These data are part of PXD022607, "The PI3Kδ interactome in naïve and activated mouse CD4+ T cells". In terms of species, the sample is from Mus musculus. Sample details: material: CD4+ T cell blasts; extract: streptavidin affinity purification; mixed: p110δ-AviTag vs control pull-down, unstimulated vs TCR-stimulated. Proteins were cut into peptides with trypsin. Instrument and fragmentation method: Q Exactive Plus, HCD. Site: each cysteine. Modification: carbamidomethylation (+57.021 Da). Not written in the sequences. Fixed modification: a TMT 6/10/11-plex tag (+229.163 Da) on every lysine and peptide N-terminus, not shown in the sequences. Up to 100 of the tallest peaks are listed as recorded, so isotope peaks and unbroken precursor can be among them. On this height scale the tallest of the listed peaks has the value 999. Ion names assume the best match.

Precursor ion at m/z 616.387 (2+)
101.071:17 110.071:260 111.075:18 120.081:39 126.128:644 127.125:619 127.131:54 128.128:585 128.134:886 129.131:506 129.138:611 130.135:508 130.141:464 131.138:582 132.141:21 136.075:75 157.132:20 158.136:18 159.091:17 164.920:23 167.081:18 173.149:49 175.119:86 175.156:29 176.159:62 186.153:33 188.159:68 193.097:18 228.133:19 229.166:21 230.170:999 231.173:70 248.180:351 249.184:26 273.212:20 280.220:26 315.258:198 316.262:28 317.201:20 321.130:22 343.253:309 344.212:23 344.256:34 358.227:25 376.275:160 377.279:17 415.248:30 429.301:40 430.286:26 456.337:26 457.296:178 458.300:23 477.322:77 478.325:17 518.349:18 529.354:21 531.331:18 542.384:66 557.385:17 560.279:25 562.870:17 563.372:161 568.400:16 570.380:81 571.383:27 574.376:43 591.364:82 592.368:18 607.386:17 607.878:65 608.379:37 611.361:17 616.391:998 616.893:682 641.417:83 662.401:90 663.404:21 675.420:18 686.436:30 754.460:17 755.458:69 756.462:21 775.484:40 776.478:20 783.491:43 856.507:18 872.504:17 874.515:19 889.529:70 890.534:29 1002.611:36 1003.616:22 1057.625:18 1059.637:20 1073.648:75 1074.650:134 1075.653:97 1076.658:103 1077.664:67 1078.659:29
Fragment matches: 376.28 y(1) +K, 477.32 y(2) +T, 591.36 y(3) +N, 662.40 y(4) +A, 775.48 y(5) +L, 889.53 y(6) +N, 343.25 b(1) +L, 457.30 b(2) +N, 570.38 b(3) +L, 641.42 b(4) +A, 755.46 b(5) +N, 856.51 b(6) +T, 872.50 y(6)-NH3, 315.26 a(1), 429.30 a(2), 542.38 a(3), 607.39 prec-H2O++, 607.88 prec-NH3++, 616.39 prec++, 230.17 whole tag, 126.13 reporter ion, 127.13 reporter ion, 127.13 reporter ion, 128.13 reporter ion, 128.13 reporter ion, 129.13 reporter ion, 129.14 reporter ion, 130.14 reporter ion, 130.14 reporter ion, 131.14 reporter ion, 132.14 reporter ion isotope, 231.17 whole tag isotope, 316.26 a(1) isotope, 344.26 b(1) isotope, 377.28 y(1) isotope, 458.30 b(2) isotope, 478.33 y(2) isotope, 571.38 b(3) isotope, 592.37 y(3) isotope, 608.38 prec-NH3++ isotope, 616.89 prec++ isotope, 663.40 y(4) isotope, 756.46 b(5) isotope, 890.53 y(6) isotope
Hits:
1) LNLANTK, probability 99%
Elemental formula: C49[13C]8H100N12[15N]2O15
Protein match: Integrator complex subunit 3 (Ints3, Q7TPD0)
Position in protein: 931-937
Organism: Mus musculus
Neutral mass: 1230.759 Da
Residues whose order the peaks leave open: none